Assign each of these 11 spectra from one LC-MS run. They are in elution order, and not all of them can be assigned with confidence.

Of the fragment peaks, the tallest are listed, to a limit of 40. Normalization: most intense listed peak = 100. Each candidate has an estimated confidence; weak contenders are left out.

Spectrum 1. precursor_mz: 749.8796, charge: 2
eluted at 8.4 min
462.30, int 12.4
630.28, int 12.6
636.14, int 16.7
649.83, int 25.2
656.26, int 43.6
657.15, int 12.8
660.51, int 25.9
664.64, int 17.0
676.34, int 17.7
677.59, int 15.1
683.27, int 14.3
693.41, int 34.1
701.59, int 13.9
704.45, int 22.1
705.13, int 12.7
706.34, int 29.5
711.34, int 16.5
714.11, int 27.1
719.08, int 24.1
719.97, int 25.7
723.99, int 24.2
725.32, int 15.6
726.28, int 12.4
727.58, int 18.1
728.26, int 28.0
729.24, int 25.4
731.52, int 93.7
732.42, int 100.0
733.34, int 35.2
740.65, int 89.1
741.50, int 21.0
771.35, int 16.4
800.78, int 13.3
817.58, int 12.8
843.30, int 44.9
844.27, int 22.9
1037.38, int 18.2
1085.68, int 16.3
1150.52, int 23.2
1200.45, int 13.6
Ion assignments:
y4 462.30
y6 656.26
y7 771.35
y11 1200.45
y13²⁺ 693.41
b7 728.26
b8 843.30
b10 1037.38
b11 1150.52
b7-NH3 711.34
precursor-H2O²⁺ 740.65
y6 13C 657.15
b8 13C 844.27
Rank 1: LGKDGQEN(deam)GHITTK - 0.99
Monoisotopic mass: 1497.7423 Da

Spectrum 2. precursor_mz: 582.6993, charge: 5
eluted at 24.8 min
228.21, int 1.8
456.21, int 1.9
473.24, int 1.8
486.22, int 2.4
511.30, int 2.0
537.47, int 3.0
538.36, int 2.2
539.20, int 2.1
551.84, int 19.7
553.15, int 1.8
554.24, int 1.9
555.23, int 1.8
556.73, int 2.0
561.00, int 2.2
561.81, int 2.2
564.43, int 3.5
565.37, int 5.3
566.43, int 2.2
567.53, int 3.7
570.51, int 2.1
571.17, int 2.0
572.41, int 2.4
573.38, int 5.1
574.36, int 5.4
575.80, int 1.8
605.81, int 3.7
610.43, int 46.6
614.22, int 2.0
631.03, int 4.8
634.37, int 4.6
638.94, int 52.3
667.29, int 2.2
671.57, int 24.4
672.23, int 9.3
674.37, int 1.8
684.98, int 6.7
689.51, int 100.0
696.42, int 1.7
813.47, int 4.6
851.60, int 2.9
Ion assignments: none
Rank 1: no confident match

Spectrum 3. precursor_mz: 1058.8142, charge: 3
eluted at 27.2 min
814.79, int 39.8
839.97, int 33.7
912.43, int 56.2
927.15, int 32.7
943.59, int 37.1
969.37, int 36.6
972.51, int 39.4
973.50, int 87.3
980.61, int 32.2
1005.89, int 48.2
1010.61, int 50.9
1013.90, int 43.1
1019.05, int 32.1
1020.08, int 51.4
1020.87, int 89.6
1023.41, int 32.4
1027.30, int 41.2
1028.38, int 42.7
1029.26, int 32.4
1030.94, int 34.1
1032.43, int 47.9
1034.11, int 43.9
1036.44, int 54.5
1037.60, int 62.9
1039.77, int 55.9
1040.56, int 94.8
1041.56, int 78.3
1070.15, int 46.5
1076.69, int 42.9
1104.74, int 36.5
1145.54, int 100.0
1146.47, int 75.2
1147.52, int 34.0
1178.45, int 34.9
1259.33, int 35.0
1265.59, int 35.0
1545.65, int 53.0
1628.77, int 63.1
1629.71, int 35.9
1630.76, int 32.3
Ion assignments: none
Rank 1: no peptide assigned

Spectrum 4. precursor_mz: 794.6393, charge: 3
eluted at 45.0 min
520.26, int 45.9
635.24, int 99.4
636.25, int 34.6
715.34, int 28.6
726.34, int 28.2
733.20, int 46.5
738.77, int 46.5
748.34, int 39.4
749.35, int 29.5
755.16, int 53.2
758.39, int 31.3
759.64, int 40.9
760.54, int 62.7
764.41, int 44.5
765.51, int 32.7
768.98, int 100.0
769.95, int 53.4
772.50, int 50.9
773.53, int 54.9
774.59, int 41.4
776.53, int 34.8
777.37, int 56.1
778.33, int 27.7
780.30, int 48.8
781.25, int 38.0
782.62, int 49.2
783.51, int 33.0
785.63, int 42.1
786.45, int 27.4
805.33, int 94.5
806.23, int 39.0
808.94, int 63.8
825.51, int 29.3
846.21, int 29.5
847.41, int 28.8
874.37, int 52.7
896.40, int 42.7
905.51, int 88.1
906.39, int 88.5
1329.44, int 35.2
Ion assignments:
y4 520.26
y5 635.24
y6 748.34
y7 805.33
y8 906.39
y13²⁺ 768.98
y14²⁺ 825.51
y15²⁺ 905.51
b6 733.20
b7 846.21
b11 1329.44
b12²⁺ 738.77
b15²⁺ 874.37
y5 13C 636.25
y7 13C 806.23
Rank 1: C(pyrocam)EDGQC(cam)IC(cam)HEGFTGLDC(cam)GQR - 0.70

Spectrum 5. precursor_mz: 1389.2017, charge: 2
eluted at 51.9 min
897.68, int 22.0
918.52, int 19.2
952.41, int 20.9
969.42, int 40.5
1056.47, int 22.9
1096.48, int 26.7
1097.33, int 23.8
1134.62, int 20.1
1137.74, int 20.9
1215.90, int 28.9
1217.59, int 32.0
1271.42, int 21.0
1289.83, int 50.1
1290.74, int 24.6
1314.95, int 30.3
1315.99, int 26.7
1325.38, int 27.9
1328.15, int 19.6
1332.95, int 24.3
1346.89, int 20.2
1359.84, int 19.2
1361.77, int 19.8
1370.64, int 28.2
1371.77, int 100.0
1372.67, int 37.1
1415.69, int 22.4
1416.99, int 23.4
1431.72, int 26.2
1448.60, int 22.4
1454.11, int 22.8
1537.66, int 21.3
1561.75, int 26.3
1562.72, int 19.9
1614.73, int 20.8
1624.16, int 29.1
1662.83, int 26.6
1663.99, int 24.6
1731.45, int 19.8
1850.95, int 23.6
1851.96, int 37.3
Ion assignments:
y14 1561.75
y15 1662.83
y17 1850.95
b10-H2O 1096.48
y14 13C 1562.72
y15 13C 1663.99
Rank 1: AEEQEPELTSTPNFVVEVTKTDGKK with an M+1 precursor - 0.60

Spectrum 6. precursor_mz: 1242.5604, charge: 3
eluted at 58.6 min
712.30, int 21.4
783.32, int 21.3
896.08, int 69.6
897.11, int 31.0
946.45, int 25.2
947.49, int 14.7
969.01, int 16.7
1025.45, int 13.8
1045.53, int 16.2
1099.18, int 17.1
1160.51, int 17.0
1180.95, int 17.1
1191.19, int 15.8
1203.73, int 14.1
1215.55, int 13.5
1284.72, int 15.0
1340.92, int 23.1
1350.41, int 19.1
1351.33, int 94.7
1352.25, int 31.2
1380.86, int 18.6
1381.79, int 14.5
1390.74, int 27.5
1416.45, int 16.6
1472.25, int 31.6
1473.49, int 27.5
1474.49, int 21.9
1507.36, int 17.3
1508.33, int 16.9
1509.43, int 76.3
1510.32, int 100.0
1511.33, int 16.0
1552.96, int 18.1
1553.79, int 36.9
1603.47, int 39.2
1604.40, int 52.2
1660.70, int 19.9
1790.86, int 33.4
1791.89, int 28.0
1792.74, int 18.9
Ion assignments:
y6 712.30
y7 783.32
y8 946.45
y9 1045.53
y19²⁺ 1180.95
y22²⁺ 1351.33
y25²⁺ 1509.43
y26²⁺ 1552.96
y27²⁺ 1603.47
b10 1025.45
b22²⁺ 1284.72
b23²⁺ 1340.92
b24²⁺ 1390.74
b25²⁺ 1472.25
y8 13C 947.49
Rank 1: DAGYITSPGYPQDYPSHQN(deam)C(cam)EWIVYAPEPNQK - 0.40 / DAGYITSPGYPQDYPSHQ(deam)NC(cam)EWIVYAPEPNQK - 0.25 / DAGYITSPGYPQ(deam)DYPSHQNC(cam)EWIVYAPEPNQK - 0.10
The fragments leave the site open.

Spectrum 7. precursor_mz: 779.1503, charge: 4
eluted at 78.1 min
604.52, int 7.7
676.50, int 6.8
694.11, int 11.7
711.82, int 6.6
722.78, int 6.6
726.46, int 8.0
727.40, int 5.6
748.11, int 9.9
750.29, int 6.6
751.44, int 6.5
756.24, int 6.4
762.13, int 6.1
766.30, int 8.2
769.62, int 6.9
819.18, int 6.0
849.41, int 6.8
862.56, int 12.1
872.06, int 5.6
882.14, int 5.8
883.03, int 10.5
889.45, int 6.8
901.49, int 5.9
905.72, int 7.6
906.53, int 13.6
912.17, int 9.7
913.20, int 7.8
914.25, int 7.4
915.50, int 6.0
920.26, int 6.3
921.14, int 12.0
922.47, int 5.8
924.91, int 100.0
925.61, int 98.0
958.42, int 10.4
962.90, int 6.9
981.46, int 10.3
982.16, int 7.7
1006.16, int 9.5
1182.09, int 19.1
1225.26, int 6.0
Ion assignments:
y12²⁺ 748.11
y14²⁺ 819.18
y15²⁺ 862.56
y16²⁺ 912.17
y18²⁺ 1006.16
y22²⁺ 1225.26
y25³⁺ 924.91
y27³⁺ 981.46
Rank 1: VAGLPLISSTYGMVSAAYTSTKENYPHVR with an M+1 precursor - 0.85
Monoisotopic mass: 3111.5699 Da

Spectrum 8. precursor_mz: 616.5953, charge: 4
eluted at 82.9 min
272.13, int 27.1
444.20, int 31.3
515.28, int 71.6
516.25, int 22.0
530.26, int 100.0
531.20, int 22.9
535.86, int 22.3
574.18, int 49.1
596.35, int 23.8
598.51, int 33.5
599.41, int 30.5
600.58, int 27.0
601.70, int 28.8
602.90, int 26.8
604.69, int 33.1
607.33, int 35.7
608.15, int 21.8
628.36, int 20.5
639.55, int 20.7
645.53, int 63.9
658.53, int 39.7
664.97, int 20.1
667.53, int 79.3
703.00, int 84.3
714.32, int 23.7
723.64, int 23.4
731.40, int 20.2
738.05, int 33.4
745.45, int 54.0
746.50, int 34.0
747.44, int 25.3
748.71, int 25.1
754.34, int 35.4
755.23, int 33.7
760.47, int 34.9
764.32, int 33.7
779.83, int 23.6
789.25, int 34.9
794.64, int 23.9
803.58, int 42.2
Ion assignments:
y5 530.26
y7 745.45
b6 596.35
b13²⁺ 639.55
b16²⁺ 803.58
b16-H2O²⁺ 794.64
y5 13C 531.20
y7 13C 746.50
Rank 1: IAVSKPN(deam)GPLADLQSLLQSGAQVR - 0.60

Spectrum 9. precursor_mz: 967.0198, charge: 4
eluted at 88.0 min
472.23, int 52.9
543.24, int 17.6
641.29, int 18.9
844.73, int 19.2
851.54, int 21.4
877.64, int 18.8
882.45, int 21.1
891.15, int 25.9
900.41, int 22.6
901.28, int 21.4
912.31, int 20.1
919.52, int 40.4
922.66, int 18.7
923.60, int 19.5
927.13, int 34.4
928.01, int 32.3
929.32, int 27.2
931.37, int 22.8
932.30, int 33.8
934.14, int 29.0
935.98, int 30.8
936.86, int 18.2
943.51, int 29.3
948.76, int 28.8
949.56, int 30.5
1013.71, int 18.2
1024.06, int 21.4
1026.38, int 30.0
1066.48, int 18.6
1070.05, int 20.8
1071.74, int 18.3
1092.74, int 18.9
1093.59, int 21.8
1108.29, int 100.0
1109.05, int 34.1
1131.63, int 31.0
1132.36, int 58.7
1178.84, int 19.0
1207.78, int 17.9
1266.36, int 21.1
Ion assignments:
y4 472.23
y5 543.24
y8 949.56
y33³⁺ 1178.84
b8 641.29
b10 851.54
b20²⁺ 1026.38
b22²⁺ 1131.63
b25²⁺ 1266.36
b24-H2O²⁺ or y22-H2O²⁺ 1207.78
Rank 1: TSAAPGGVPLQPQDLEFTKLPNGLVIASLENYAPLSR with an M+1 precursor - 0.85
Monoisotopic mass: 3863.0469 Da

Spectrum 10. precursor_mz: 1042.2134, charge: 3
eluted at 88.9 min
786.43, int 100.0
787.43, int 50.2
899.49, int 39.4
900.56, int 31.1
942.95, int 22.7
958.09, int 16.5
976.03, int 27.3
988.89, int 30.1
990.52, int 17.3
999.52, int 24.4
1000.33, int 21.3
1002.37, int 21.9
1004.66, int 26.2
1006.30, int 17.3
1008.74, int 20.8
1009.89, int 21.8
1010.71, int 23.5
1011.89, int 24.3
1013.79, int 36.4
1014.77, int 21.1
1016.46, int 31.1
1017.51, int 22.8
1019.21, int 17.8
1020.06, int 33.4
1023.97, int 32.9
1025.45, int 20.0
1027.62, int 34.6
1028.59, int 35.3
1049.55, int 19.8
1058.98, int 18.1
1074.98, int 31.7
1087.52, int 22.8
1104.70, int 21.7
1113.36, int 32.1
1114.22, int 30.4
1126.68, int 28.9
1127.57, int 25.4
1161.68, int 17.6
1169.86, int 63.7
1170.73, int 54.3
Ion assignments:
y8 786.43
y9 899.49
y10 1027.62
y11 1126.68
y19²⁺ 1016.46
b18²⁺ 999.52
b20²⁺ 1113.36
b21²⁺ 1169.86
y8 13C 787.43
y11 13C 1127.57
Rank 1: AFSDPFVEAEKSNLAYDIVQLPTGLTGIK with an M+1 precursor - 0.50

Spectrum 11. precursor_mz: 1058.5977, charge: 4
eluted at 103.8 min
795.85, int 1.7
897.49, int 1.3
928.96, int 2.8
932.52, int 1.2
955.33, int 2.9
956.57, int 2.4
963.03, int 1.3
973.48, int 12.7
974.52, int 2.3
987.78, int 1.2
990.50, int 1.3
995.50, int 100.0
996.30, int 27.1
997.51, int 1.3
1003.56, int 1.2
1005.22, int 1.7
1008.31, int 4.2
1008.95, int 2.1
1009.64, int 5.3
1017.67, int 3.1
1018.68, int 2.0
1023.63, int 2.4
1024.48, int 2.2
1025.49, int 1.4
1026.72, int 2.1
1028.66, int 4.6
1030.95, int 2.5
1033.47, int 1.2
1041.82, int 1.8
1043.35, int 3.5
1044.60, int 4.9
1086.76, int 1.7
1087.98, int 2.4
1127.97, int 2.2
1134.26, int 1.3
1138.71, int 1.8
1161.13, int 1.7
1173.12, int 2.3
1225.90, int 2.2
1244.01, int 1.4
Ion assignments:
y31³⁺ 995.50
b23²⁺ 1087.98
Rank 1: QSGKPMTADSELNQSSSGAGLAGGVAALVLLALLGTVLLLLHR with an M+2 precursor - 0.10 / C(cam)GLATFVFILLLVFVTEVVVVVLGYVYRAKVENEVDR with an M+2 precursor - 0.10 / SSLPVNWVLTTQKLLSVQVPAVVGLPQSVMTPETIGLQAK with an M+2 precursor - 0.10
Another sequence also explains some of the peaks.

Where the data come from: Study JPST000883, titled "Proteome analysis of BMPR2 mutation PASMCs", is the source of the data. Organism: Mus musculus. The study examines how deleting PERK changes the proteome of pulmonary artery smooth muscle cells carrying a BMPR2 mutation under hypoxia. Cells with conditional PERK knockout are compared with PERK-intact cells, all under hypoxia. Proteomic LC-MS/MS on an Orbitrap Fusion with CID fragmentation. Recorded for this sample: material: pulmonary artery smooth muscle cells; genotype: BMPR2 mutant, PERK conditional knockout; treatment: hypoxia. The protease used was trypsin. Acquired on Orbitrap Fusion ETD. Low-resolution MS/MS; allow 0.5 m/z on fragment masses.